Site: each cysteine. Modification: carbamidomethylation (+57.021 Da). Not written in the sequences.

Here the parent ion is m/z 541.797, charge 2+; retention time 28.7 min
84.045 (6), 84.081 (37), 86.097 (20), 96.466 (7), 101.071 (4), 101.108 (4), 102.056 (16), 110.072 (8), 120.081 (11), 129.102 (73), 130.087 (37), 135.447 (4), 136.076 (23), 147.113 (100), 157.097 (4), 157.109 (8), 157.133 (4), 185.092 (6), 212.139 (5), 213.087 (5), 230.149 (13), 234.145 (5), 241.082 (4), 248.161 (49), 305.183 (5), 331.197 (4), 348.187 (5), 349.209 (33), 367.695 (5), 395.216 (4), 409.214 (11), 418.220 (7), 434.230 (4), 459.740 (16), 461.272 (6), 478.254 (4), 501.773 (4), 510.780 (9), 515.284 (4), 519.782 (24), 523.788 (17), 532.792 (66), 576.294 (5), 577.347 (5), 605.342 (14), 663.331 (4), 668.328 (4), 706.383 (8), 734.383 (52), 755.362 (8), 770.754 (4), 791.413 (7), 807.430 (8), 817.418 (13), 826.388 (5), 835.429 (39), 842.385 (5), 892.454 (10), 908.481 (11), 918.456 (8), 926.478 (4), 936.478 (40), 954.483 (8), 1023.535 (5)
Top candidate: RLSTFETTK [99%]
Molecular formula: C47H79N13O16; Theoretical neutral mass: 1081.5768 Da; Share of listed intensity explained: 73%; Bond coverage: 5 of 8; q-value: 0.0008; Observed mass: 1081.579 Da; Order not shown by the fragments: L2-F5
What each peak is:
147.113 → y1
248.161 → y2
349.209 → y3
478.254 → y4
926.478 → y8
605.342 → b5
734.383 → b6
367.695 → b6 2+
835.429 → b7
418.220 → b7 2+
936.478 → b8
129.102 → y1-H2O
130.087 → y1-NH3
230.149 → y2-H2O
331.197 → y3-H2O
908.481 → y8-H2O
817.418 → b7-H2O
409.214 → b7-H2O 2+
459.740 → b8-H2O 2+
577.347 → a5
532.792 → precursor-H2O 2+
84.045 → imm. E-H2O
84.081 → imm. K-NH3
86.097 → imm. L/I
101.108 → imm. K
102.056 → imm. E
120.081 → imm. F

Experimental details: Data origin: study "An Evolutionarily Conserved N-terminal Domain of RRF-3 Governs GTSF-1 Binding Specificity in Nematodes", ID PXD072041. Organisms in this study: Caenorhabditis briggsae and Pristionchus pacificus. Sample details: material: whole animals (gravid adults); genotype: wild type; treatment: IgG control (rabbit IgG); time: adult; extract: immunoprecipitation. Proteins were digested with trypsin. Recorded with HCD fragmentation (instrument: Q Exactive Plus).